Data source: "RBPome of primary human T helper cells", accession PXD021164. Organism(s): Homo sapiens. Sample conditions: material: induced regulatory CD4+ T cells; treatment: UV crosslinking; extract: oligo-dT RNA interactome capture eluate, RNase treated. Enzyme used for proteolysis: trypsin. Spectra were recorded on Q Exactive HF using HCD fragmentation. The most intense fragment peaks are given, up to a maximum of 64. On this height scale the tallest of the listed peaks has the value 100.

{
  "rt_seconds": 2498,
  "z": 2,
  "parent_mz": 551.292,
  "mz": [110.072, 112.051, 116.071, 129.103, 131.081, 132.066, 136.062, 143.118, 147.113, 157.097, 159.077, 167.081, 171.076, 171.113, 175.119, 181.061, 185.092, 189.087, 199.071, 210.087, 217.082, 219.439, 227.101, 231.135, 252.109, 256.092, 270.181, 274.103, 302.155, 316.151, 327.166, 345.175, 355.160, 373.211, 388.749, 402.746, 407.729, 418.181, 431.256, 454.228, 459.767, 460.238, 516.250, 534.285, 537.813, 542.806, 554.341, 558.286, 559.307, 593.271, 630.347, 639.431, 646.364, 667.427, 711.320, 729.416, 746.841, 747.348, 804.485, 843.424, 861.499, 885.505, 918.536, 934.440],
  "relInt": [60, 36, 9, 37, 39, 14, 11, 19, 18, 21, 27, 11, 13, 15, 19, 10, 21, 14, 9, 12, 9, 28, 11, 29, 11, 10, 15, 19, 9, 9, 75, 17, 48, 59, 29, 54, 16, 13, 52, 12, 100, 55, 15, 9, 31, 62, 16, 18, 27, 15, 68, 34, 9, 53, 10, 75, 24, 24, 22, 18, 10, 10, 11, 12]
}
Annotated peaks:
ion	m/z
y1 +K	147.113
y3 +PE	373.211
y4 +S	460.238
y5 +V	559.307
y6 +A	630.347
y7 +V	729.416
y9 +GV	885.505
b2 +ES	217.082
b3 +G	274.103
y1-18	129.103
b2-18	199.071
b3-18	256.092
b4-18	355.160
b5-18	454.228
a2	189.087
internal-VVA	270.181
Sequence: ESGVVAVSPEK
Chance of being right: 0.99
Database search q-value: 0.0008 | Protein's organism: Homo sapiens | Neutral mass: 1100.569 Da | Order not fixed by the main ion series: E1-S2, P9-E10